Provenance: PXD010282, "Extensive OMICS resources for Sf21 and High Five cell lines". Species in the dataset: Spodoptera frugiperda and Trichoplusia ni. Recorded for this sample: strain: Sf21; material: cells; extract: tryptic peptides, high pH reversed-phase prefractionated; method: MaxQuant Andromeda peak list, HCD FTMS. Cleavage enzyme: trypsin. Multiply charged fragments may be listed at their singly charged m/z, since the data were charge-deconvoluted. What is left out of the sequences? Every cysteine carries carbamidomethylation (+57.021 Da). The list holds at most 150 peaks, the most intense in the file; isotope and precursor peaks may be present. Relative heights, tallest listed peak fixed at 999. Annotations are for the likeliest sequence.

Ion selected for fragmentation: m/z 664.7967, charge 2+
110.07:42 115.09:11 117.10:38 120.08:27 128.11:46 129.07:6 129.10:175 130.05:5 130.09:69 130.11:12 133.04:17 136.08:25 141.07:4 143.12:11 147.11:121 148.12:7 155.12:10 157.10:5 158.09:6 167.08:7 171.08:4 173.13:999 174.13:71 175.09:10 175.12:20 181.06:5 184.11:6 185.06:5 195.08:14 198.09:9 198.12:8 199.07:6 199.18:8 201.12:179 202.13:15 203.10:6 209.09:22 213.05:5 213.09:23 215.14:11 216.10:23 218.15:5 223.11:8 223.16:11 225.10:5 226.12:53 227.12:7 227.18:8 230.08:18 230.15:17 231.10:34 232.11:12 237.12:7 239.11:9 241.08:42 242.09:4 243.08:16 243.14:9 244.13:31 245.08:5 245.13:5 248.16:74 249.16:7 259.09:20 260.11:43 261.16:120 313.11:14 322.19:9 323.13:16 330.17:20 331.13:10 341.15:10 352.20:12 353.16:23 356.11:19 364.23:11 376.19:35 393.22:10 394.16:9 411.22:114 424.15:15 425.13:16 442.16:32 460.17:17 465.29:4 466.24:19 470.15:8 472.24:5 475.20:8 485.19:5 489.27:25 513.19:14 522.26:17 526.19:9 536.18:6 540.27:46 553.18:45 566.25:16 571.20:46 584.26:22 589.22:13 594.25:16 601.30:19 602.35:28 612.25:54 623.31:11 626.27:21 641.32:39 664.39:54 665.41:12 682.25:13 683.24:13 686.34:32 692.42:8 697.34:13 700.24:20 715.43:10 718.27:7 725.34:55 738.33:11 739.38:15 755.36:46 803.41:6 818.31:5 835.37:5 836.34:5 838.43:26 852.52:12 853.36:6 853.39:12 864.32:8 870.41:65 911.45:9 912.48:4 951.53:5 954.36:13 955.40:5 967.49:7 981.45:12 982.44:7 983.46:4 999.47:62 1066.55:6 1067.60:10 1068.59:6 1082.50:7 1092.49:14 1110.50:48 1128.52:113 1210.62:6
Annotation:
y1-H2O 129.10
y1-NH3 130.09
y1-H2O isotope 130.11
imm Y 136.08
y1 147.11
y1 isotope 148.12
a2 173.13
a2 isotope 174.13
internal NT-H2O 198.09
b2 201.12
b2 isotope 202.13
internal TE-CO 203.10
internal TE-H2O 213.09
internal NT 216.10
internal DN 230.08
y2-H2O 230.15
internal TE 231.10
internal EE-H2O 241.08
internal EE-H2O isotope 242.09
internal ED 245.08
y2 248.16
y2 isotope 249.16
internal EE 259.09
internal DNT-H2O 313.11
b3 330.17
internal DNT 331.13
internal TEY 394.16
y3 411.22
internal EDNT 460.17
y4-H2O 522.26
y4 540.27
y5 641.32
y6-NH3 738.33
y6 755.36
y7-NH3 853.36
Interpretation: SIEEDNTEYTK 99%
Backbone bonds with an ion: 8 of 10; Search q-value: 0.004; Cleavage: one end was not made by the enzyme; Order not fixed by the main ion series: S1-I2, E4-D5